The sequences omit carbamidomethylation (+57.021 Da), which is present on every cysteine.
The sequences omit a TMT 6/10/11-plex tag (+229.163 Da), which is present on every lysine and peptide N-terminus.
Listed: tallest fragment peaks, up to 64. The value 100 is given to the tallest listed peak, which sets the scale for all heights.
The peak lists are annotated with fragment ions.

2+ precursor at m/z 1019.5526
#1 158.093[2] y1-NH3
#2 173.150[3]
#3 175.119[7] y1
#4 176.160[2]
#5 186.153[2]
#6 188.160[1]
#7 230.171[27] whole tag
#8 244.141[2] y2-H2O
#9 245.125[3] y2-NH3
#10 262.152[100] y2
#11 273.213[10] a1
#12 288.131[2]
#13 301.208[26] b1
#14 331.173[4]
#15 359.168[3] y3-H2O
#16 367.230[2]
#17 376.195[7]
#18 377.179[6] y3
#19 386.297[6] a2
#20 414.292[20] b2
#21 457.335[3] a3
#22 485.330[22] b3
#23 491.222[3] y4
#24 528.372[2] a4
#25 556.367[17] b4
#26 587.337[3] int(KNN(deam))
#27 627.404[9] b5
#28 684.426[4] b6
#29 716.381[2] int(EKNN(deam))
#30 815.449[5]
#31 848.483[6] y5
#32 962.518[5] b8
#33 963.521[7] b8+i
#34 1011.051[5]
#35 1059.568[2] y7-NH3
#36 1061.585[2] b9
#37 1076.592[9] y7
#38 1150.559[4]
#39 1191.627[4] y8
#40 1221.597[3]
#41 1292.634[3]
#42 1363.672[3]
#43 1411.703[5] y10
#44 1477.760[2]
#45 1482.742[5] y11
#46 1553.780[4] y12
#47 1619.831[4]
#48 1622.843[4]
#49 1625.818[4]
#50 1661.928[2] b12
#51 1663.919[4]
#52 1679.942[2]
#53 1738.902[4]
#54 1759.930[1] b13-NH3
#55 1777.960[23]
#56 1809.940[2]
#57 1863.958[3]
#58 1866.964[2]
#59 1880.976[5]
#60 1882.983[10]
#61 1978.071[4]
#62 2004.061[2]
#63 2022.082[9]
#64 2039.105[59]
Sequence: ALAAAGYDVEKNN(deam)SR 99%
Elemental formula: C82[13C]8H146N22[15N]2O29
Calculated mass: 2037.0897 Da
Precursor error: +0.5 ppm
Share of listed intensity explained: 64%
Bonds covered: 14 of 14
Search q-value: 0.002
Residues whose order the peaks leave open: none

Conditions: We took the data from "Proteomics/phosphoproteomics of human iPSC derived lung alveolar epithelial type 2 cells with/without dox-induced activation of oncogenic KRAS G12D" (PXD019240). The material is from Homo sapiens. Sample conditions: strain: iPSC line with NKX2-1 GFP and SFTPC tdTomato reporters; material: iPSC-derived alveolar epithelial type 2 cells; genotype: doxycycline-inducible KRAS G12D in AAVS1; extract: whole proteome; tmt mix: doxycycline vs vehicle. Digestion of the proteins employed trypsin. Instrument of acquisition: Q Exactive HF-X. The peak lists were processed by MaxQuant, which moves fragments of known charge to their 1+ m/z.